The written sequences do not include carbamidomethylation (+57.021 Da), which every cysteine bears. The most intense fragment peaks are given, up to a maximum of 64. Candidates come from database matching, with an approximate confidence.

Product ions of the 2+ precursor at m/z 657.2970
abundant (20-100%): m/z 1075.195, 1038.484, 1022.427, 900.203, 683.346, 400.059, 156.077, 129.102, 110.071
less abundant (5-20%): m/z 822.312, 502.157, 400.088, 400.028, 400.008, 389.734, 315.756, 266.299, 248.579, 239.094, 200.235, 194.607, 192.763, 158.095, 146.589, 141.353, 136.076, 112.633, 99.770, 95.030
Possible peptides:
  KYTVADHNNDH: good
Modified residues: none | Calculated mass: 1312.5796 Da | Share of listed intensity explained: 30% | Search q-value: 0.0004 | Neutral mass: 1312.579 Da | Residues whose order the peaks leave open: K1-Y2, T3-V4, A5-D10
Explained peaks:
| m/z | ion |
|---|---|
| 156.077 | y1 |
| 110.071 | imm. H |
| 1022.427 | y9 |
| 822.312 | y7 |
| 136.076 | imm. Y |

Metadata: Taxonomy: Schistosoma mansoni. Sample conditions: material: esophageal fragment; time: adult, 45 days after mouse infection. enzyme=trypsin.